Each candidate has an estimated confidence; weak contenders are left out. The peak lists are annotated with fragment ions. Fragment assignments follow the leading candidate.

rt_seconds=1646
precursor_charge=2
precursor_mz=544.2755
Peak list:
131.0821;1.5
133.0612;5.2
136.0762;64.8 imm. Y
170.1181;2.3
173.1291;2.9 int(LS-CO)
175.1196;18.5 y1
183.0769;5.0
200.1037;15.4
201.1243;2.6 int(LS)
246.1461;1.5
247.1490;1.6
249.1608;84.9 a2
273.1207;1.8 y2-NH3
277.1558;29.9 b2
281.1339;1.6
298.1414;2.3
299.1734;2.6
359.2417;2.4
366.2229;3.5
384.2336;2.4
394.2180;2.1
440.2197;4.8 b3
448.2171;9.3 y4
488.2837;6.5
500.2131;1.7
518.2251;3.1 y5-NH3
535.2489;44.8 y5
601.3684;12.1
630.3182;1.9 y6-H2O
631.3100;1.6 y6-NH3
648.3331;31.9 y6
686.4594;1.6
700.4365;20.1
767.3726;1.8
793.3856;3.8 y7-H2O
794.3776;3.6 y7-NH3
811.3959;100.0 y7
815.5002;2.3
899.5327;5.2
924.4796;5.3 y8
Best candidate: YIYLSGTDR
Probability: 99%
Theoretical neutral mass: 1086.5346 Da
Share of listed intensity explained: 80%
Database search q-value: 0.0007
Protein: Profilin (chic, P25843)
Protein's organism: Drosophila melanogaster

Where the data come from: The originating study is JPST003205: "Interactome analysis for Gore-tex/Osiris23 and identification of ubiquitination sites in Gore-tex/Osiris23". The sample material stems from Drosophila melanogaster. The digest was prepared with trypsin.